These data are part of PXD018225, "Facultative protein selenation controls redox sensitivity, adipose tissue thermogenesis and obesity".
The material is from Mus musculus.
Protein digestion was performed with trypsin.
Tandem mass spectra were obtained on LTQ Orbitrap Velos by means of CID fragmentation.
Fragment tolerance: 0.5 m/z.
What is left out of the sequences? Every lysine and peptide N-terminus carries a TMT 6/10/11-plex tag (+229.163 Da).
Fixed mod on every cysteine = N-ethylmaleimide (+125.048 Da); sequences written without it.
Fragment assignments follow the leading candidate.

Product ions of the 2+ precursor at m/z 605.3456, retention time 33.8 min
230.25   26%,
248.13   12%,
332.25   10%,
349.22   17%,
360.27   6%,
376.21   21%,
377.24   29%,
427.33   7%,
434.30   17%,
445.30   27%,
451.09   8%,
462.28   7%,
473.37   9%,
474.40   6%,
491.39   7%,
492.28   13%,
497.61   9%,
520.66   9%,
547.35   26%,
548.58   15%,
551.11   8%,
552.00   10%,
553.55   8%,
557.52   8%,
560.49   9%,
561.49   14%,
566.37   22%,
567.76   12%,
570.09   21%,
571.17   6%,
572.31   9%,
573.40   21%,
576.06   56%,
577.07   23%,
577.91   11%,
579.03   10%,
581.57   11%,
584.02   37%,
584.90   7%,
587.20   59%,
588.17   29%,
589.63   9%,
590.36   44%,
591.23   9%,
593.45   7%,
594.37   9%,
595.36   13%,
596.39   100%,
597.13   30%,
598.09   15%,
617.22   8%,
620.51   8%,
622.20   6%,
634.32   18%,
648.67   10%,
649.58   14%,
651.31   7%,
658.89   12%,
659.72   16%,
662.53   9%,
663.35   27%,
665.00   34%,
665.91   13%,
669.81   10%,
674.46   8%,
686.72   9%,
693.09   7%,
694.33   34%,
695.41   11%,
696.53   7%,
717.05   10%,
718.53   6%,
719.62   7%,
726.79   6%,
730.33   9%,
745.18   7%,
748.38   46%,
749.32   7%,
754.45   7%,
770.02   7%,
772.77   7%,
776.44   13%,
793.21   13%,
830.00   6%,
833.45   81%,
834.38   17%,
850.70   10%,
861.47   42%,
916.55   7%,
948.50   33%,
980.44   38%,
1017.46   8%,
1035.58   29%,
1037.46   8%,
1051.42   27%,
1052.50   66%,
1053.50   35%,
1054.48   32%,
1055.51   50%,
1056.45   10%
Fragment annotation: parent-H2O 2+ at 596.39 | y8 at 833.45 | b5 at 748.38 | b6 at 861.47 | b7 at 948.50 | b8 at 1035.58 | b1 at 377.24 | y6 at 663.35 | b3 at 547.35 | b4 at 634.32 | y8 13C at 834.38 | b2 at 434.30 | y3 or a1 at 349.22 | y7 at 776.44 | y6 2+ or y3-NH3 at 332.25 | b5-H2O at 730.33 | b5 13C at 749.32 | y4 at 462.28
Proposed peptides: {"FGLSNLSSR": "almost certain"}
Mods: only the fixed ones
Taxon: Mus musculus
Observed mass: 1208.677 Da
Order not fixed by the main ion series: none